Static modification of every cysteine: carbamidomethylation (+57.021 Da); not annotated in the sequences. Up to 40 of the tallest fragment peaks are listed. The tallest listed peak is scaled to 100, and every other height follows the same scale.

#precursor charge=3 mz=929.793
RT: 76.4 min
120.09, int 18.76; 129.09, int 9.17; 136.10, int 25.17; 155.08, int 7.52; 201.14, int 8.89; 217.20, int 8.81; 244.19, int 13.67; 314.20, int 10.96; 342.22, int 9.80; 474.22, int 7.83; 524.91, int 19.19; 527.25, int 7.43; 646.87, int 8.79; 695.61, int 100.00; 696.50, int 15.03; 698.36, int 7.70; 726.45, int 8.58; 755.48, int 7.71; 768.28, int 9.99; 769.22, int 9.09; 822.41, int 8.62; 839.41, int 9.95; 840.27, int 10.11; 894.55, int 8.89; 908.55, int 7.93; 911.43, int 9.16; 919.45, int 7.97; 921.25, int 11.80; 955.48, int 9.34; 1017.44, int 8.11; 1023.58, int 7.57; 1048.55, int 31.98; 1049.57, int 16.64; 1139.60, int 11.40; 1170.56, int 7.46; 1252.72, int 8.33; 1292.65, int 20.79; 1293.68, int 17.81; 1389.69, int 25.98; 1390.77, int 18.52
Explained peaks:
* 894.55 = y7
* 1048.55 = y9 +PG
* 524.91 = y9^2
* 1292.65 = y11 +PF
* 646.87 = y11^2
* 1389.69 = y12 +P
* 695.61 = y12^2
* 768.28 = b7
* 839.41 = b8 +A
* 822.41 = b8-17
* 1017.44 = b10-18
* 908.55 = a9
* 120.09 = immonium F
* 136.10 = immonium Y
* 1049.57 = y9+i
* 1293.68 = y11+i
* 1390.77 = y12+i
Assignment: FFTGSLDAPVISYPPFPGNEAEYLR
Confidence in the match: 90%
Could also be: none in contention
Chemical formula: C132H187N29O38 | Bond coverage: 6 of 24 | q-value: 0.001 | Protein match: Radial spokehead-like protein (A0A913X7F9) | Location: 282-306 | Organism: Exaiptasia diaphana | Stretches of unproven order: F1-D7, P9-Y13, P15-F16, P17-G18, N19-R25

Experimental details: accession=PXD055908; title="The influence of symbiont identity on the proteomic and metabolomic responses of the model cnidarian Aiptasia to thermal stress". Biological source: Exaiptasia diaphana. Sample details: material: host tissue fraction (symbionts removed). The protease here was trypsin. Data were collected with HCD fragmentation on Orbitrap Fusion Lumos. Low-resolution MS/MS; allow 0.5 m/z on fragment masses.